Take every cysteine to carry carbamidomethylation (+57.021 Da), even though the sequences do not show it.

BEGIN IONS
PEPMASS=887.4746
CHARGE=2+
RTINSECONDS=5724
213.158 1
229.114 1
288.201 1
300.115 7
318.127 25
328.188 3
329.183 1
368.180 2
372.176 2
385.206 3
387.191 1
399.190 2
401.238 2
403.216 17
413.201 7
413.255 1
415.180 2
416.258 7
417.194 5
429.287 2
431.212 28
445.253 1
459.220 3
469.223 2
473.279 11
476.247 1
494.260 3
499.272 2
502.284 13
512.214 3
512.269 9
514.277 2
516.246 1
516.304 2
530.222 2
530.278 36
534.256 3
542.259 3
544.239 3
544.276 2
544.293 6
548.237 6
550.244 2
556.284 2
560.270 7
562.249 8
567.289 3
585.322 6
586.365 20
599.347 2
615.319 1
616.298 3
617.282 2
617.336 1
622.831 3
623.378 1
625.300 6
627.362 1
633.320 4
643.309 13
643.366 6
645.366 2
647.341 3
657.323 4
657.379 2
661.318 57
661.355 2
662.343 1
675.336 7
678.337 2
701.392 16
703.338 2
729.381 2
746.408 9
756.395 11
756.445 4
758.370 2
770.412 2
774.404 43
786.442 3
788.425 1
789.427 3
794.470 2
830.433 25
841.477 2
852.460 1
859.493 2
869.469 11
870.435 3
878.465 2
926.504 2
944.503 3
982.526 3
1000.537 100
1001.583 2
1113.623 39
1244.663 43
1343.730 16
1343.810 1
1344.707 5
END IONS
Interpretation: TTDIVMILGEDLGQLR
Match probability: 99%
Competing matches: none close
Modified residues: none
Theoretical neutral mass: 1772.9342 Da
Error: +0.2 ppm
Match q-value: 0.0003
Order taken from the database: T1-D3, L8-G9, L15-R16
Peaks accounted for: y2 (288.201), y3 (416.258), y4 (473.279), y5 (586.365), y6 (701.392), y7 (830.433), y9 (1000.537), y10 (1113.623), y11 (1244.663), y11^2 (622.831), y12 (1343.730), b3 (318.127), b4 (431.212), b5 (530.278), b6 (661.318), b7 (774.404), b9 (944.503), y8-NH3 (870.435), y9-H2O (982.526), b3-H2O (300.115), b4-H2O (413.201), b5-H2O (512.269), b6-H2O (643.309), b7-H2O (756.395), b8-H2O (869.469), b9-H2O (926.504), a4 (403.216), a5 (502.284), a7 (746.408), precursor-H2O^2 (878.465), internal IV (213.158), internal DIV (328.188), internal LGED (415.180)

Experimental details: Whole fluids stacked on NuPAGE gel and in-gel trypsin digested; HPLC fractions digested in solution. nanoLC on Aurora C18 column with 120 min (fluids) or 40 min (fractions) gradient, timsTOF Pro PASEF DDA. Enzyme: trypsin. The data come from timsTOF Pro.